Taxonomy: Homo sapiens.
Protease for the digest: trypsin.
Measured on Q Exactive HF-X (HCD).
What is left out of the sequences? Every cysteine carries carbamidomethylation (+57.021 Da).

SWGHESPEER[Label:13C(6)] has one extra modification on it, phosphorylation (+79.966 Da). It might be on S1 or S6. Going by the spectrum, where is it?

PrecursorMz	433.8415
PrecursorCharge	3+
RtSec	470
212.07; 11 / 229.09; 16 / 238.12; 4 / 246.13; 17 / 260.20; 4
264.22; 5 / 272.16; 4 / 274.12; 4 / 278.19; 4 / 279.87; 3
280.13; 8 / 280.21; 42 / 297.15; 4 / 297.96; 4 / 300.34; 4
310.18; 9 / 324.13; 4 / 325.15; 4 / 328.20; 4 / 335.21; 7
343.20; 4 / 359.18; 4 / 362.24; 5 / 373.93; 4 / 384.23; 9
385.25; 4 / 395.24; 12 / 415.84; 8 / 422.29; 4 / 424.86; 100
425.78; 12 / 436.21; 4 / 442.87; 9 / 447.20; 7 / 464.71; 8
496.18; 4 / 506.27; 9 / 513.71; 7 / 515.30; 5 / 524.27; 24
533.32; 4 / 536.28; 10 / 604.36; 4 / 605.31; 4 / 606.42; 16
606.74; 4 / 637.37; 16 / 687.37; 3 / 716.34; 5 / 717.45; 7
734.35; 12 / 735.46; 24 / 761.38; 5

A modification at S6 accounts for b2 at 274.12, y8²⁺ at 513.71 and y9²⁺ at 606.74, whereas one at S1 does not. site: S6 | peptide: SWGHES[Phospho]PEER[Label:13C(6)].

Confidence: near certain
Annotated peaks: [(246.13, "a2"), (274.12, "b2"), (310.18, "y2"), (436.21, "y7-H3PO4²⁺"), (464.71, "y8-H3PO4²⁺"), (513.71, "y8²⁺"), (536.28, "y4"), (605.31, "y5-H3PO4"), (606.74, "y9²⁺"), (734.35, "y6-H3PO4")]